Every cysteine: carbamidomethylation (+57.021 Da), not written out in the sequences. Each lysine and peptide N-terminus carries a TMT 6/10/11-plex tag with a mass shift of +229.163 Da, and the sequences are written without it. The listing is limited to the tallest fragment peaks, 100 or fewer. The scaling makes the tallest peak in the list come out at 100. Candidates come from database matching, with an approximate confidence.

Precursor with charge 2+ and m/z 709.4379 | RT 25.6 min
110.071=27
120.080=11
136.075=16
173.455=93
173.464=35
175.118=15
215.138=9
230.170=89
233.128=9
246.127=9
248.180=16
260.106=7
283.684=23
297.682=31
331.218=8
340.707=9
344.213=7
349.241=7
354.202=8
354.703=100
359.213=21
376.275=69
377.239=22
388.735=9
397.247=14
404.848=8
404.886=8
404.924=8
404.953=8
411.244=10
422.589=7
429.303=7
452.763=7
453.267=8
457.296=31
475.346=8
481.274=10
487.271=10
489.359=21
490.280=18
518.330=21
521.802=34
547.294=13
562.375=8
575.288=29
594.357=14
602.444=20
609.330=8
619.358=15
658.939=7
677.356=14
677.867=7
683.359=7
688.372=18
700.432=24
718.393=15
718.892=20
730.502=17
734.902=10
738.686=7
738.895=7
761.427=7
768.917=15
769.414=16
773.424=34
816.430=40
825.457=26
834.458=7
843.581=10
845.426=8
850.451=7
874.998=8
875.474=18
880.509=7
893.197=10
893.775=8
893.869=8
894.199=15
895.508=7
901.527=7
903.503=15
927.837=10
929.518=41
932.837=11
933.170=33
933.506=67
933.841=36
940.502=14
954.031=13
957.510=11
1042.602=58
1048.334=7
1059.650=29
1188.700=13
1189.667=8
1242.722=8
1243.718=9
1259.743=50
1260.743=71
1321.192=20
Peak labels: intact tag 230.170, a1 331.218, b1 359.213, y1 376.275, y2 489.359, a3 547.294, b3 575.288, y3 602.444, b4 688.372, precursor-H2O 2+ 700.432, y4 730.502, b5 816.430, y5 843.581, b6 929.518, b7 1042.602
Candidate sequences:
1) ESEIQLLK, 98%
Formula: C58[13C]8H114N12[15N]2O19
Calculated mass: 1416.8594 Da
Precursor error: +1.3 ppm
Bond coverage: 6 of 7
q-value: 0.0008
Protein: Testis-specific gene 10 protein (TSGA10, Q9BZW7)
Protein positions: 589-596
Species: Homo sapiens

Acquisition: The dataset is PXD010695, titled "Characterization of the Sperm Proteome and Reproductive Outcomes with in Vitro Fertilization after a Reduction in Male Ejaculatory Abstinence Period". Taxonomy: Homo sapiens. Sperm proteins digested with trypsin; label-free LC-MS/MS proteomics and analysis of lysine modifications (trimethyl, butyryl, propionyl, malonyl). Experimental condition: material: sperm from semen; clinical group: normal. The sample was digested using trypsin. Spectra were acquired by HCD fragmentation; the instrument was Orbitrap Fusion.